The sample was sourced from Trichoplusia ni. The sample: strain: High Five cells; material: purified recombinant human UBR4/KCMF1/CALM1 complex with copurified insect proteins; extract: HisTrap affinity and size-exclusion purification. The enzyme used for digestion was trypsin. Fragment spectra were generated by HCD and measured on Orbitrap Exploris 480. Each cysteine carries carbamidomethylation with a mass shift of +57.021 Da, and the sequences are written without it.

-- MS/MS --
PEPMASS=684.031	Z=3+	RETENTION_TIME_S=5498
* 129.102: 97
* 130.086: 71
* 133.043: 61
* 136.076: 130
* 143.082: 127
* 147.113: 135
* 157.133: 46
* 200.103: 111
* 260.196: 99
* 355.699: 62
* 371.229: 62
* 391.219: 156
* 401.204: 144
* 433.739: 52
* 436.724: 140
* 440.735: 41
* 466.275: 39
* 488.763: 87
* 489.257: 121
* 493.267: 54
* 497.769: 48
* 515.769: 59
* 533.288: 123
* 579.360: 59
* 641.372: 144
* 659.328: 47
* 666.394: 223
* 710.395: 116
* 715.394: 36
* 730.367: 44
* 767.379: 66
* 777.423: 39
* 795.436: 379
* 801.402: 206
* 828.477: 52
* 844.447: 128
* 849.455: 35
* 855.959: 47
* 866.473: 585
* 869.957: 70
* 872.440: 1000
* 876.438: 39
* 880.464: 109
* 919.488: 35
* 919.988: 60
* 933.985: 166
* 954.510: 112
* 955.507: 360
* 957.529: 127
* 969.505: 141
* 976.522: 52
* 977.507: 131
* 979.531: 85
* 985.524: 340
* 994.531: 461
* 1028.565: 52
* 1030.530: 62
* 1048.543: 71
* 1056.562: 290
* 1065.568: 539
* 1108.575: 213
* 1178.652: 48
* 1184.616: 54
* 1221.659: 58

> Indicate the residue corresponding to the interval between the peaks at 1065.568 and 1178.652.
Delta = 113.084; match: leucine or isoleucine (L/I) (residue mass 113.084).

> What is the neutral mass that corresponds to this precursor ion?
(m/z − 1.00728) × 3 = 2049.071 Da.

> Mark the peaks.
* 147.113 = y1 +K
* 466.275 = y3 +RY
* 579.360 = y4 +L
* 666.394 = y5 +S
* 795.436 = y6 +E
* 866.473 = y7 +A
* 433.739 = y7^2
* 994.531 = y8 +Q
* 497.769 = y8^2
* 1065.568 = y9 +A
* 533.288 = y9^2
* 1178.652 = y10 +I
* 954.510 = y17^2
* 143.082 = b1 +[+43.0058]-V
* 641.372 = b6
* 801.402 = b7 +C
* 401.204 = b7^2
* 872.440 = b8 +A
* 436.724 = b8^2
* 985.524 = b9 +I
* 493.267 = b9^2
* 1056.562 = b10 +A
* 1184.616 = b11 +Q
* 129.102 = y1-H2O
* 130.086 = y1-NH3
* 777.423 = y6-H2O
* 976.522 = y8-H2O
* 977.507 = y8-NH3
* 488.763 = y8-H2O^2
* 489.257 = y8-NH3^2
* 1048.543 = y9-NH3
* 844.447 = a8
* 957.529 = a9
* 1028.565 = a10
* 200.103 = internal AQ
* 133.043 = imm. C(cam)
* 136.076 = imm. Y

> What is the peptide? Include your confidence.
[+43.0058]-VATRGLCAIAQAESLRYK
Reliability: very likely
Not ruled out: none

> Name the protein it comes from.
40S ribosomal protein S3 (LOC113506500, A0A7E5WWC3), residues 92 to 109; the same sequence is also encoded elsewhere (other genes: 1).

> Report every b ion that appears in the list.
b1, b6, b7, b8, b9, b10 and b11.

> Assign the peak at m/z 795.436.
m/z 795.436 is assigned as y6, that is, the last 6 residues (ESLRYK), charge 1+.